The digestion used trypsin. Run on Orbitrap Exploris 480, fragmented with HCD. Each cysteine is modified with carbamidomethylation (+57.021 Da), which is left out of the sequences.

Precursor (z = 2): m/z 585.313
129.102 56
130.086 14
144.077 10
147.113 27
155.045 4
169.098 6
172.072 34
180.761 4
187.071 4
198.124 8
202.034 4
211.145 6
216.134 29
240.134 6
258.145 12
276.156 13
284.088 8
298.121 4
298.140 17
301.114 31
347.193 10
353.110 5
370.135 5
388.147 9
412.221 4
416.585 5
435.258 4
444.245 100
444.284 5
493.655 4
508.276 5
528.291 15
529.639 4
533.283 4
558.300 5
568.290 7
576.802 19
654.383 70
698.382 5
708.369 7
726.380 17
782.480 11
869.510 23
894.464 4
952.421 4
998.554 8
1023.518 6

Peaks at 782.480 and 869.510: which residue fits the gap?
Gap 87.030: serine (S), residue mass 87.032.

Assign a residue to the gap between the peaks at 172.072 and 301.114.
Here the gap is 129.042, a match for glutamate (E) with its residue mass of 129.043.

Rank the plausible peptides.
NGESKPIPAEK [99%]

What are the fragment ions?
147.113 [y1] | 276.156 [y2] | 347.193 [y3] | 444.245 [y4] | 654.383 [y6] | 782.480 [y7] | 869.510 [y8] | 435.258 [y8++] | 998.554 [y9] | 528.291 [y10++] | 172.072 [b2] | 301.114 [b3] | 388.147 [b4] | 726.380 [b7] | 412.221 [b8++] | 894.464 [b9] | 1023.518 [b10] | 129.102 [y1-H2O] | 130.086 [y1-NH3] | 258.145 [y2-H2O] | 155.045 [b2-NH3] | 284.088 [b3-NH3] | 370.135 [b4-H2O] | 708.369 [b7-H2O] | 144.077 [a2] | 698.382 [a7] | 576.802 [precursor-NH3++] | 169.098 [internal PA] | 187.071 [internal GE] | 198.124 [internal SK-H2O] | 211.145 [internal PI] | 216.134 [internal SK] | 298.140 [internal PAE] | 508.276 [internal PIPAE]

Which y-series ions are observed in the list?
y1, y2, y3, y4, y6, y7, y8, y9 and y10.

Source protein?
Pre-mRNA-processing factor 39 isoform X1 (LOC113504863, A0A7E5WSK8), residues 370 to 380.